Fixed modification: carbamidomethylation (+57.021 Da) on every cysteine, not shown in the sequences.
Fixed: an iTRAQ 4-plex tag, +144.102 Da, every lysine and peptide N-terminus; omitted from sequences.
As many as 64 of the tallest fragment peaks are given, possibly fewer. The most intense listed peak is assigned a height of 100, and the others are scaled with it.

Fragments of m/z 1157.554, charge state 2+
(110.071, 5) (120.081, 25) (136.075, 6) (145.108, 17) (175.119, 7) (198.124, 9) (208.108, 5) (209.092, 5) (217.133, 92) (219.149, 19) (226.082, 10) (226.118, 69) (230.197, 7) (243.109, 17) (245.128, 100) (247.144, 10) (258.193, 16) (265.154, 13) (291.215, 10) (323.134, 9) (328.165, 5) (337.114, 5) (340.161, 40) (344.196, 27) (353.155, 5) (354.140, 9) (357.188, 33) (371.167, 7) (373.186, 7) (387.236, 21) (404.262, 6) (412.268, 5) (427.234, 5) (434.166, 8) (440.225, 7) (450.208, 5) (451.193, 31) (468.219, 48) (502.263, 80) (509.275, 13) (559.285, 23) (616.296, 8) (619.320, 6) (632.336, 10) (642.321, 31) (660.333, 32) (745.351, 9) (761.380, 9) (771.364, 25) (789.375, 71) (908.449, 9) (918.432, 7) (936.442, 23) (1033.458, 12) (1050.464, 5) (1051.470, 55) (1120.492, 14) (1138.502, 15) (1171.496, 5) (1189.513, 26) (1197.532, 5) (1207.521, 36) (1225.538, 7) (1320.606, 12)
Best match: LEDGTEFDSSLPQNQPFVF, 0.99
Formula: C102[13C]3H152N23[15N]O35 | Theoretical neutral mass: 2313.0923 Da | Cleavages seen: 12 of 18 | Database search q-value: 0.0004 | Protein's organism: Mus musculus | Neutral mass: 2313.093 Da | Cleavage: one end was not made by the enzyme
Annotation: {"y2": 265.15, "y4": 509.28, "b1": 258.19, "b2": 387.24, "b3": 502.26, "b4": 559.29, "b5": 660.33, "b6": 789.38, "b7": 936.44, "b8": 1051.47, "b9": 1138.50, "b10": 1225.54, "y2-H2O": 247.14, "b5-H2O": 642.32, "b6-H2O": 771.36, "b7-H2O": 918.43, "b8-H2O": 1033.46, "b9-H2O": 1120.49, "b10-H2O": 1207.52, "b11-H2O": 1320.61, "a1": 230.20, "a5": 632.34, "a6": 761.38, "a7": 908.45, "a10": 1197.53, "int(PQ-CO)": 198.12, "int(PF-CO)": 217.13, "int(PQ)": 226.12, "int(QN)": 243.11, "int(PF)": 245.13, "int(PQN)": 340.16, "int(PFV)": 344.20, "int(QNQ)": 371.17, "int(QPF)": 373.19, "int(PQNQ)": 468.22, "imm. F": 120.08, "intact tag": 145.11}

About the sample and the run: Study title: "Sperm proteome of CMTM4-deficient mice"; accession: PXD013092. The sample was taken from Mus musculus. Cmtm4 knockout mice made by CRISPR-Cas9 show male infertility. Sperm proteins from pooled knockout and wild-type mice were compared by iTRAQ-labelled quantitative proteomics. Protease: trypsin. Recorded on Q Exactive.